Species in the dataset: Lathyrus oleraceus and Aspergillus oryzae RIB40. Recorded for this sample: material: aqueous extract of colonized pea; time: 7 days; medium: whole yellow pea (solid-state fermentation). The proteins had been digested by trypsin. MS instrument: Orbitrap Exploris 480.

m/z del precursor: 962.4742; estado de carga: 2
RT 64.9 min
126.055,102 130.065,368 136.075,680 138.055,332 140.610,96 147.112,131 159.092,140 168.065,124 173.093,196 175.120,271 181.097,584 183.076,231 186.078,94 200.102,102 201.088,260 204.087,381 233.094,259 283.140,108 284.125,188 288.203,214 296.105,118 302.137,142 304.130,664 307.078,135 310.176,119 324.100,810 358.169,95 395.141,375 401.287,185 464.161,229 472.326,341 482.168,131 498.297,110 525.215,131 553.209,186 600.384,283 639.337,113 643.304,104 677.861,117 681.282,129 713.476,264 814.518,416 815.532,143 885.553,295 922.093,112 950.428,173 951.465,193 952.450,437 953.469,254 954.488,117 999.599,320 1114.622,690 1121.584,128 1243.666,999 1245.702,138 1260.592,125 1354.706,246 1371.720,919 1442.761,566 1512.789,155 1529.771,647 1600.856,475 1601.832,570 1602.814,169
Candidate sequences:
#1 YC(cam)ASAQEDNATLQALLR | 90%
Modifications: carbamidomethylation on C2
Elemental formula: C80H130N24O29S
Monoisotopic mass: 1922.9156 Da
Bonds covered: 15 of 16
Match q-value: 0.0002
Precursor neutral mass: 1922.934 Da
Annotation:
| m/z | ion |
|---|---|
| 1243.666 | y(11) |
| 1371.720 | y(12) |
| 324.100 | b(2) |
| 1114.622 | y(10) |
| 136.075 | immonium Y |
| 1529.771 | y(14) |
| 1442.761 | y(13) |
| 1600.856 | y(15) |
| 814.518 | y(7) |
| 395.141 | b(3) |
| 472.326 | y(4) |
| 999.599 | y(9) |
| 885.553 | y(8) |
| 600.384 | y(5) |
| 175.120 | y(1) |
| 713.476 | y(6) |
| 953.469 | precursor-H2O^2+ |
| 1354.706 | y(12)-NH3 |
| 464.161 | b(4)-H2O |
| 288.203 | y(2) |
| 173.093 | int AT |
| 553.209 | b(5) |
| 401.287 | y(3) |
| 1512.789 | y(14)-NH3 |
| 482.168 | b(4) |
| 525.215 | a(5) |
| 296.105 | a(2) |
| 677.861 | y(12)-NH3^2+ |
| 200.102 | int AQ |